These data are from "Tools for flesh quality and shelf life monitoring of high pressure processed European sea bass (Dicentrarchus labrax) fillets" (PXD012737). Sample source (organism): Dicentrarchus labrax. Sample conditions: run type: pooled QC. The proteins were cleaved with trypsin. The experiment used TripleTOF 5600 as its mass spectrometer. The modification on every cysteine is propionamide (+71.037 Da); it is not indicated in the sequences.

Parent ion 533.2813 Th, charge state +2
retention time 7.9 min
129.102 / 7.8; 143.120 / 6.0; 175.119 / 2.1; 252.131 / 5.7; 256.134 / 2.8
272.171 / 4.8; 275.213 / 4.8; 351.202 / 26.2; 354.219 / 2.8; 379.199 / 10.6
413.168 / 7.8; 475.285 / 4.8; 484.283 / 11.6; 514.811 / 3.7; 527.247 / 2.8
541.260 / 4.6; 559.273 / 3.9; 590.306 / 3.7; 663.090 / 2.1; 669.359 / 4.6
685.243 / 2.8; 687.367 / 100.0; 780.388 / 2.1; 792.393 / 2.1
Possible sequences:
1. [Gln->pyro-Glu]-QPAVPDAEKK | fairly confident
Formula: C47H76N12O16; Theoretical neutral mass: 1064.5502 Da; Mass error: -2.0 ppm; Bonds covered: 4 of 9; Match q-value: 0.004; Precursor neutral mass: 1064.548 Da; Residues the ladder does not order: Q1-V4, A7-E8
Peak annotations:
129.102 / 7.8 [y1-18]; 143.120 / 6.0 [unassigned]; 175.119 / 2.1 [unassigned]; 252.131 / 5.7 [a3]; 256.134 / 2.8 [unassigned]
272.171 / 4.8 [unassigned]; 275.213 / 4.8 [y2]; 351.202 / 26.2 [a4]; 354.219 / 2.8 [unassigned]; 379.199 / 10.6 [b4]
413.168 / 7.8 [int(PDAE)]; 475.285 / 4.8 [y4]; 484.283 / 11.6 [unassigned]; 514.811 / 3.7 [unassigned]; 527.247 / 2.8 [unassigned]
541.260 / 4.6 [int(PDAEK)]; 559.273 / 3.9 [unassigned]; 590.306 / 3.7 [y5]; 663.090 / 2.1 [unassigned]; 669.359 / 4.6 [y6-18]
685.243 / 2.8 [unassigned]; 687.367 / 100.0 [y6]; 780.388 / 2.1 [unassigned]; 792.393 / 2.1 [unassigned]